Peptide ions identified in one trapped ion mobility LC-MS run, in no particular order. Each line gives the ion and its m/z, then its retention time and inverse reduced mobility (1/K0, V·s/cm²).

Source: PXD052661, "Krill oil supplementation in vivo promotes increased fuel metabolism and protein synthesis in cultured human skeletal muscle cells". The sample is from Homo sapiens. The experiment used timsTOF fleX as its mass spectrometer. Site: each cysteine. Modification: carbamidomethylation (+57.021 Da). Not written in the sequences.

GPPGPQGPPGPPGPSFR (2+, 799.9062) RT 22.1 min; 1/K0 = 0.931
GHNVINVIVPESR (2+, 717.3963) RT 23.7 min; 1/K0 = 0.900
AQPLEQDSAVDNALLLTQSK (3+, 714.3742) RT 35.8 min; 1/K0 = 0.887
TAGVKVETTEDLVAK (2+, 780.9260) RT 18.1 min; 1/K0 = 0.970
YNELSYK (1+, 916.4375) RT 12.0 min; 1/K0 = 1.237
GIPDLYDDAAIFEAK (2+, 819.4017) RT 45.5 min; 1/K0 = 0.950
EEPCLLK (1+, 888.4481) RT 16.2 min; 1/K0 = 1.217
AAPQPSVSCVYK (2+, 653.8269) RT 16.7 min; 1/K0 = 0.865
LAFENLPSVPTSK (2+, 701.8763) RT 32.2 min; 1/K0 = 0.907
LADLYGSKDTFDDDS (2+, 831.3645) RT 25.7 min; 1/K0 = 0.950
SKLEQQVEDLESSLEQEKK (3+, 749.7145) RT 31.2 min; 1/K0 = 0.894
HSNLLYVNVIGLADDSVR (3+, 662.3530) RT 42.5 min; 1/K0 = 0.861
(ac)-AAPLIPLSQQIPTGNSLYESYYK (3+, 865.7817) RT 56.1 min; 1/K0 = 0.929
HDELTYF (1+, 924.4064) RT 26.0 min; 1/K0 = 1.257
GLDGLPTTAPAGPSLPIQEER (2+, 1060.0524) RT 37.5 min; 1/K0 = 1.066
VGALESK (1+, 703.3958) RT 7.6 min; 1/K0 = 1.102
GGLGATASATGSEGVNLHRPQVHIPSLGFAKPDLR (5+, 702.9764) RT 32.0 min; 1/K0 = 0.933
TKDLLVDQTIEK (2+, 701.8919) RT 18.2 min; 1/K0 = 0.900
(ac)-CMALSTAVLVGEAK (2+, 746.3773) RT 48.0 min; 1/K0 = 0.990
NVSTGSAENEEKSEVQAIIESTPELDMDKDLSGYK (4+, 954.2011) RT 42.4 min; 1/K0 = 1.003
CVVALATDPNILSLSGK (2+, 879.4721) RT 42.5 min; 1/K0 = 1.000
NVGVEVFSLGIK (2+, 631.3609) RT 39.6 min; 1/K0 = 0.871
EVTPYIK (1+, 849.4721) RT 15.1 min; 1/K0 = 1.203
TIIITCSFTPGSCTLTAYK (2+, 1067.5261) RT 38.5 min; 1/K0 = 1.082
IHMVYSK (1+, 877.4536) RT 9.4 min; 1/K0 = 1.236
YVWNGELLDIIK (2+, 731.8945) RT 50.4 min; 1/K0 = 0.925
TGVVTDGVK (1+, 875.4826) RT 10.0 min; 1/K0 = 1.239
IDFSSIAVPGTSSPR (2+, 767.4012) RT 35.1 min; 1/K0 = 0.930
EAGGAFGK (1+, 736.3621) RT 7.4 min; 1/K0 = 1.112
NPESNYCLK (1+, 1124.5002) RT 11.3 min; 1/K0 = 1.273
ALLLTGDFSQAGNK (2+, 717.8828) RT 30.8 min; 1/K0 = 0.919
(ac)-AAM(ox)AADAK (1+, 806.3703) RT 12.9 min; 1/K0 = 1.183
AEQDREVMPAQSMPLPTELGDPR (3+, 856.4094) RT 33.5 min; 1/K0 = 0.864
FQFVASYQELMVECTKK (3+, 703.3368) RT 36.9 min; 1/K0 = 0.855
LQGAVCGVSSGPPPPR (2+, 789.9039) RT 17.0 min; 1/K0 = 0.940
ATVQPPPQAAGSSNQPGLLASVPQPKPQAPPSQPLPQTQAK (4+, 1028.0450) RT 31.3 min; 1/K0 = 1.044
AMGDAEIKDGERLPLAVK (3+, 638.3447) RT 24.3 min; 1/K0 = 0.858
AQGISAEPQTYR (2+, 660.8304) RT 13.4 min; 1/K0 = 0.854
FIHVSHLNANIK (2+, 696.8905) RT 17.0 min; 1/K0 = 0.918
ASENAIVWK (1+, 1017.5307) RT 18.6 min; 1/K0 = 1.271
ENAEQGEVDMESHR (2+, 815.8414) RT 9.3 min; 1/K0 = 0.918
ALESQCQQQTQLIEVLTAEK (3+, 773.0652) RT 39.1 min; 1/K0 = 0.904
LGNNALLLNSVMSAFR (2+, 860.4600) RT 54.1 min; 1/K0 = 0.985
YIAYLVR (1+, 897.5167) RT 23.5 min; 1/K0 = 1.263
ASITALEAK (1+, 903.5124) RT 15.8 min; 1/K0 = 1.269
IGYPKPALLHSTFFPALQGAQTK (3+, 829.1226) RT 37.0 min; 1/K0 = 0.884
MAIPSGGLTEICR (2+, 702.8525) RT 30.2 min; 1/K0 = 0.885
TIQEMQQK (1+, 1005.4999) RT 8.1 min; 1/K0 = 1.270
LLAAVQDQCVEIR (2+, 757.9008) RT 27.0 min; 1/K0 = 0.934
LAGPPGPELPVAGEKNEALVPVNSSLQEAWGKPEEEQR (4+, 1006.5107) RT 39.2 min; 1/K0 = 1.043
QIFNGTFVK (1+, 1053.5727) RT 25.4 min; 1/K0 = 1.274
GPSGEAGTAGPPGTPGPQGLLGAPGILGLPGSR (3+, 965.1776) RT 49.1 min; 1/K0 = 0.908
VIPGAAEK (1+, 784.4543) RT 8.7 min; 1/K0 = 1.152
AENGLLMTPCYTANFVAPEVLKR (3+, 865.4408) RT 43.8 min; 1/K0 = 0.981
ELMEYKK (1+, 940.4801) RT 10.1 min; 1/K0 = 1.262
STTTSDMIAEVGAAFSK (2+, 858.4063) RT 42.3 min; 1/K0 = 0.982
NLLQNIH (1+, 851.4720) RT 20.3 min; 1/K0 = 1.225
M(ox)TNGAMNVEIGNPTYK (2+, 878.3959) RT 24.2 min; 1/K0 = 0.974
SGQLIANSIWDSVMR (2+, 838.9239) RT 46.9 min; 1/K0 = 0.974
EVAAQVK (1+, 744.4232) RT 7.1 min; 1/K0 = 1.133
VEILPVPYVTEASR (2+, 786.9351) RT 40.3 min; 1/K0 = 0.933
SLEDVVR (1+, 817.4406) RT 17.1 min; 1/K0 = 1.203
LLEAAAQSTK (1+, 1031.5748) RT 11.5 min; 1/K0 = 1.274
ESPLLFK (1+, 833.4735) RT 24.2 min; 1/K0 = 1.202
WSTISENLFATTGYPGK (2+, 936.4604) RT 39.3 min; 1/K0 = 1.021
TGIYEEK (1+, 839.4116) RT 8.8 min; 1/K0 = 1.210
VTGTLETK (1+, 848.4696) RT 8.1 min; 1/K0 = 1.225
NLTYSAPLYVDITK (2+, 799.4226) RT 37.0 min; 1/K0 = 0.936
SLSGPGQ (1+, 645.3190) RT 9.0 min; 1/K0 = 1.035